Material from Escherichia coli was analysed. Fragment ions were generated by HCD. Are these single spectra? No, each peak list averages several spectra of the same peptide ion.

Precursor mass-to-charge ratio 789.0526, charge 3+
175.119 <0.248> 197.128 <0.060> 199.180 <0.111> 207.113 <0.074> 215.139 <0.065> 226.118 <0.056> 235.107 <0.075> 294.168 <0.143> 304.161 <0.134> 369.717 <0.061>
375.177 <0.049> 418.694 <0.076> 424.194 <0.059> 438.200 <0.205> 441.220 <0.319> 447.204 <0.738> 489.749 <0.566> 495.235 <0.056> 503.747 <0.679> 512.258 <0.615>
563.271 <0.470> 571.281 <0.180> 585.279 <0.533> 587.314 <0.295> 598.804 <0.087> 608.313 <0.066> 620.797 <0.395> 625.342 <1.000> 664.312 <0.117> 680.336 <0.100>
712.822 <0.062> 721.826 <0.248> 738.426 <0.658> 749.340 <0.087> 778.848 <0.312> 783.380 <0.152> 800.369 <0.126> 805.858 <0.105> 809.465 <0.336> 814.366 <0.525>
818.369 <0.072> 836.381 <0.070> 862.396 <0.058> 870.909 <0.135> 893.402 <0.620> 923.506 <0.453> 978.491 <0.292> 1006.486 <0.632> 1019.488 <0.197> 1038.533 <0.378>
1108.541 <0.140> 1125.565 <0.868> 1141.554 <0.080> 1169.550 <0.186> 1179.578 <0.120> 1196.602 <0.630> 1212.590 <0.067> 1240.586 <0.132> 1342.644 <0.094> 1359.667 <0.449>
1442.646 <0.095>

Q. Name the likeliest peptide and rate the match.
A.
- HRGPDWSGIYASDNAILAHER (99%)

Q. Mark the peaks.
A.
- 175.119: y1
- 304.161: y2
- 441.220: y3
- 512.258: y4
- 625.342: y5
- 738.426: y6
- 369.717: y6²⁺
- 809.465: y7
- 923.506: y8
- 1038.533: y9
- 1125.565: y10
- 1196.602: y11
- 598.804: y11²⁺
- 1359.667: y12
- 680.336: y12²⁺
- 294.168: b2
- 563.271: b5
- 375.177: b6²⁺
- 836.381: b7
- 418.694: b7²⁺
- 893.402: b8
- 447.204: b8²⁺
- 1006.486: b9
- 503.747: b9²⁺
- 1169.550: b10
- 585.279: b10²⁺
- 1240.586: b11
- 620.797: b11²⁺
- 664.312: b12²⁺
- 1442.646: b13
- 721.826: b13²⁺
- 778.848: b14²⁺
- 814.366: b15²⁺
- 870.909: b16²⁺
- 424.194: y3-NH3
- 495.235: y4-NH3
- 608.313: y5-NH3
- 1108.541: y10-NH3
- 1179.578: y11-NH3
- 1342.644: y12-NH3
- 818.369: b7-H2O
- 438.200: b8-H2O²⁺
- 712.822: b13-H2O²⁺
- 805.858: b15-NH3²⁺
- 862.396: b16-NH3²⁺
- 978.491: a9
- 1141.554: a10
- 1212.590: a11
- 783.380: p-NH3³⁺
- 207.113: internal-YA-CO
- 235.107: internal-YA

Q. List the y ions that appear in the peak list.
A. y1, y2, y3, y4, y5, y6, y7, y8, y9, y10, y11 and y12.

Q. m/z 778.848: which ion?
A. It is b14²⁺ at m/z 778.848: the first 14 residues (HRGPDWSGIYASDN), charge 2+.

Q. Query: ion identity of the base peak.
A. m/z: 625.342 | Ion: y5 | Description: the last 5 residues (LAHER), charge 1+

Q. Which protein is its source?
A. Asparagine synthetase B [glutamine-hydrolyzing] (asnB, P22106), residues 30 to 50.